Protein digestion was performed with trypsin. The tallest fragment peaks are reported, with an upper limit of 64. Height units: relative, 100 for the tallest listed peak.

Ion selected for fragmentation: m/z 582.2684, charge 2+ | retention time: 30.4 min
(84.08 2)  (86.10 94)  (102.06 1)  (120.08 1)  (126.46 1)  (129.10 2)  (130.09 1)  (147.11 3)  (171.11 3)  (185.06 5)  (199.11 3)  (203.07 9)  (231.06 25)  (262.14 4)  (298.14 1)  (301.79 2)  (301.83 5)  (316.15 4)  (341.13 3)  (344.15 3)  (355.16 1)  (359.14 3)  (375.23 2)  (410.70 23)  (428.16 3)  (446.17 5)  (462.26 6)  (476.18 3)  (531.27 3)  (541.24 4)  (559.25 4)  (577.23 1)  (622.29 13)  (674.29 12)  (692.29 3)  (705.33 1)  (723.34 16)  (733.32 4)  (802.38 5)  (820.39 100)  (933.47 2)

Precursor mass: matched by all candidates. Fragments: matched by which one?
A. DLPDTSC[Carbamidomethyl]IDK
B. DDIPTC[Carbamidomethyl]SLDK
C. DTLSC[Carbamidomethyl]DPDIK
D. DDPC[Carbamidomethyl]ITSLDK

B, DDIPTC[Carbamidomethyl]SLDK. The b and y ion matches total 5 for A, 11 for B, 3 for C and 6 for D.

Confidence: 99%
Marked peaks: 147.11 (y1), 262.14 (y2), 375.23 (y3), 462.26 (y4), 622.29 (y5), 723.34 (y6), 820.39 (y7), 410.70 (y7++), 933.47 (y8), 231.06 (b2), 344.15 (b3), 129.10 (y1-H2O), 130.09 (y1-NH3), 705.33 (y6-H2O), 802.38 (y7-H2O), 203.07 (a2), 316.15 (a3), 171.11 (int(PT-CO)), 199.11 (int(PT)), 341.13 (int(PTC[Carbamidomethyl]-H2O)), 359.14 (int(PTC[Carbamidomethyl])), 446.17 (int(PTC[Carbamidomethyl]S)), 476.18 (int(C[Carbamidomethyl]SLD)), 559.25 (int(PTC[Carbamidomethyl]SL)), 674.29 (int(PTC[Carbamidomethyl]SLD)), 84.08 (imm K-NH3), 86.10 (imm L/I)